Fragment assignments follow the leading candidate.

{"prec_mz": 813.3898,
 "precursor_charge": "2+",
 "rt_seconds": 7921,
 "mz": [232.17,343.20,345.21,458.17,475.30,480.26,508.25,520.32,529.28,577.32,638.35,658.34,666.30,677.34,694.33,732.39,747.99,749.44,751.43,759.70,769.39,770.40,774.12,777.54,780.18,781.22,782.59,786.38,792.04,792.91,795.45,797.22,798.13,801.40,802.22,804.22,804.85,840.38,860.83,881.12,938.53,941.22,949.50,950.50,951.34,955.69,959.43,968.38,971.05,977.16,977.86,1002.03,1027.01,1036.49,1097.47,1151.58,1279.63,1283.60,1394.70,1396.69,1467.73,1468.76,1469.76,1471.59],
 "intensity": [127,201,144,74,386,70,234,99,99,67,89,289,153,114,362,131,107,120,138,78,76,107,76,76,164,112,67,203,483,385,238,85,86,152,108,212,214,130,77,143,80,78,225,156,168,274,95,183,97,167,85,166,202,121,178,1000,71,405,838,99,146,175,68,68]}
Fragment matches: [(232.17, "y2"), (343.20, "b1"), (458.17, "y4-NH3"), (475.30, "y4"), (529.28, "b2"), (658.34, "b3"), (677.34, "y6"), (769.39, "b4-NH3"), (786.38, "b4"), (804.22, "precursor-H2O 2+"), (840.38, "y7"), (949.50, "b5"), (950.50, "b5 M+1"), (968.38, "y8"), (1036.49, "b6"), (1097.47, "y9"), (1151.58, "b7"), (1279.63, "b8"), (1283.60, "y10"), (1394.70, "b9")]
What it could be:
* [+229.1629]-LWEQYSDQDGR, 99%
Elemental formula: C68[13C]4H105N18[15N]O24; Monoisotopic mass: 1624.7684 Da; Mass error: -2.1 ppm; Intensity explained: 45%; Bonds covered: 9 of 10; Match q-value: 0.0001; Protein's organism: Rattus norvegicus; Specificity: one end was not made by the enzyme; Residues whose order the peaks leave open: G10-R11

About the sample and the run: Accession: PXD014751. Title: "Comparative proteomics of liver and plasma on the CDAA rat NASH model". Sample: Rattus norvegicus. The sample: strain: Han Wistar (RjHan:WI); time: 12 weeks on diet; diet: CDAA and CSAA animals mixed in one TMT plex. Proteins were cut into peptides with trypsin. Instrument = Orbitrap Fusion Lumos; fragmentation = CID. MS2 resolution: low (0.5 m/z tolerance).